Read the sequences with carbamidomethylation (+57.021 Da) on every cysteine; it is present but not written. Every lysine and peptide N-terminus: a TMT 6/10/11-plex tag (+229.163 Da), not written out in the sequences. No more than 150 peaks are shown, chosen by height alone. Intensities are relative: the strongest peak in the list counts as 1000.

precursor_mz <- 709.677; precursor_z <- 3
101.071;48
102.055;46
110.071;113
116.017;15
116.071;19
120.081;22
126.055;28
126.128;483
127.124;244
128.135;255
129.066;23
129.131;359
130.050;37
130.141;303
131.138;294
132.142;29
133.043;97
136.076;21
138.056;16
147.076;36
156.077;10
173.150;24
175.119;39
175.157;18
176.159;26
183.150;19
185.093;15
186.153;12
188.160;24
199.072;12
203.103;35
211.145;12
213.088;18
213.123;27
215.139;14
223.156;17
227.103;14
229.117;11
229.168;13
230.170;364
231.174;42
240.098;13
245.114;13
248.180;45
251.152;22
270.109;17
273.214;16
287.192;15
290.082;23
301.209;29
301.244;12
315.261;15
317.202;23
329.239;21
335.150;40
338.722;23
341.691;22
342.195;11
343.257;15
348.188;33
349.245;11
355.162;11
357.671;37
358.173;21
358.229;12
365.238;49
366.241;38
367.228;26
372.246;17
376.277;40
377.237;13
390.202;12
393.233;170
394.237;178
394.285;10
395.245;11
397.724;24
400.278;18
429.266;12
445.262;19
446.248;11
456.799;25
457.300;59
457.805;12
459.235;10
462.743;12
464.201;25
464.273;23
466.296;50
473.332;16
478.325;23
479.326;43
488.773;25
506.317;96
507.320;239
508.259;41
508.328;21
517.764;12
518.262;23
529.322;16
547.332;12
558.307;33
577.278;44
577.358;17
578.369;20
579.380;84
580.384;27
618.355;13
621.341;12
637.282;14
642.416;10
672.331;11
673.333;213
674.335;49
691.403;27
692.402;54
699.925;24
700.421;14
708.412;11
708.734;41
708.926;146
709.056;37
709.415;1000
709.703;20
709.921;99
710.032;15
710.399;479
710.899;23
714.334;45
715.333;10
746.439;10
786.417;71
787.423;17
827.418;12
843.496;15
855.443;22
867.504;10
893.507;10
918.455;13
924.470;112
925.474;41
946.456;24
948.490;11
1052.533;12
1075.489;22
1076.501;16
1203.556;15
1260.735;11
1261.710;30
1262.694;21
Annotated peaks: 175.12 y1 +R, 335.15 y2 +C, 464.20 y3 +E, 577.28 y4 +L, 714.33 y5 +H, 357.67 y5^2, 827.42 y6 +L, 924.47 y7 +P, 462.74 y7^2, 1052.53 y8 +Q, 301.21 b1 +A, 372.25 b2 +A, 429.27 b3 +G, 558.31 b4 +E, 673.33 b5 +D, 786.42 b6 +I, 946.46 b7 +C, 1075.49 b8 +E, 1203.56 b9 +Q, 517.76 y8-H2O^2, 518.26 y8-NH3^2, 273.21 a1, 918.46 a7, 355.16 internal EQP, 101.07 imm(Q), 102.06 imm(E), 110.07 imm(H), 133.04 imm(C(cam)), 230.17 cleaved tag, 126.13 reporter ion, 127.12 reporter ion, 128.14 reporter ion, 129.13 reporter ion, 130.14 reporter ion, 131.14 reporter ion, 132.14 reporter ion isotope, 231.17 cleaved tag isotope, 358.17 y5^2 isotope, 674.34 b5 isotope, 715.33 y5 isotope, 787.42 b6 isotope, 925.47 y7 isotope, 1076.50 b8 isotope
Ranking:
- AAGEDICEQPLHLECR (99%)
Molecular formula: C85[13C]4H144N25[15N]O30S2; Theoretical neutral mass: 2126.0088 Da; Matched intensity: 45%; Backbone bonds with an ion: 15 of 15; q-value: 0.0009; Species: Equus caballus; Precursor neutral mass: 2126.009 Da

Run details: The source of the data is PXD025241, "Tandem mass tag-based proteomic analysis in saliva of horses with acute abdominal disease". The sample derives from Equus caballus. The study asks how the salivary proteome of horses changes with acute abdominal disease, to find possible biomarkers. Saliva from diseased horses and healthy horses was labelled with TMT 6-plex and run in multiplexed sets, each containing a pooled internal standard. Sample details: material: saliva; mixed conditions: acute abdominal disease and healthy horses with pooled internal standard. Digestion enzyme: trypsin. The measurements were made on Q Exactive Plus.